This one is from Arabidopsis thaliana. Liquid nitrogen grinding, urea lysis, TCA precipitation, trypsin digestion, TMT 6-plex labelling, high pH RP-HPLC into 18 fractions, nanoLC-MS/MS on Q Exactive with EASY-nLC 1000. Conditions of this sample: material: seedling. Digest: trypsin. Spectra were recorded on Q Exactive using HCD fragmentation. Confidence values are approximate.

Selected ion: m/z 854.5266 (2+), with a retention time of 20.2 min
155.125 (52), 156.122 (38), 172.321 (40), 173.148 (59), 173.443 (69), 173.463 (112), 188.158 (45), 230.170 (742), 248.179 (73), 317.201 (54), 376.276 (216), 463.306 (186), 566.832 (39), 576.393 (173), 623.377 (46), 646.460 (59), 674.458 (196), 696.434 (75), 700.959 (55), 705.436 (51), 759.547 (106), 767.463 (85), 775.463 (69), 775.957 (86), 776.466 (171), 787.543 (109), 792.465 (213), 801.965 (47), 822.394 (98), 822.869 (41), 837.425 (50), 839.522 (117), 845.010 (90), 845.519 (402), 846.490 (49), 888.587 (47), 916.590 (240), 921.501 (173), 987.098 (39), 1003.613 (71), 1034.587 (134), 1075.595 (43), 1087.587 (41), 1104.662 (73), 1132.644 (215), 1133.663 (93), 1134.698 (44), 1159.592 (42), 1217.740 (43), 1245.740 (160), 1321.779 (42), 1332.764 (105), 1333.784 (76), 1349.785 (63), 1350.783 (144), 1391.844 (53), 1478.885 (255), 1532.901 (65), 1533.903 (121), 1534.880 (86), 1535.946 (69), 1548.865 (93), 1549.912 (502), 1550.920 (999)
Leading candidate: (tmt)-SK(tmt)IESELSK(tmt) [secure]
PTMs: a TMT 6/10/11-plex tag on the N-terminus, a TMT 6/10/11-plex tag on K2 and a TMT 6/10/11-plex tag on K9; Calculated mass: 1707.0387 Da; Precursor error: -0.0 ppm; Share of listed intensity explained: 48%; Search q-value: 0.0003; Observed mass: 1707.039 Da
Fragment ions:
mz,ion
230.170,whole tag
317.201,b1
376.276,y1
463.306,y2
566.832,b6++
576.393,y3
623.377,b7++
646.460,a2
674.458,b2
696.434,y8++
705.436,y4
759.547,a3
787.543,b3
792.465,y5
845.519,precursor-H2O++
888.587,a4
916.590,b4
921.501,y6
1003.613,b5
1034.587,y7
1104.662,a6
1132.644,b6
1217.740,a7
1245.740,b7
1332.764,b8
1391.844,y8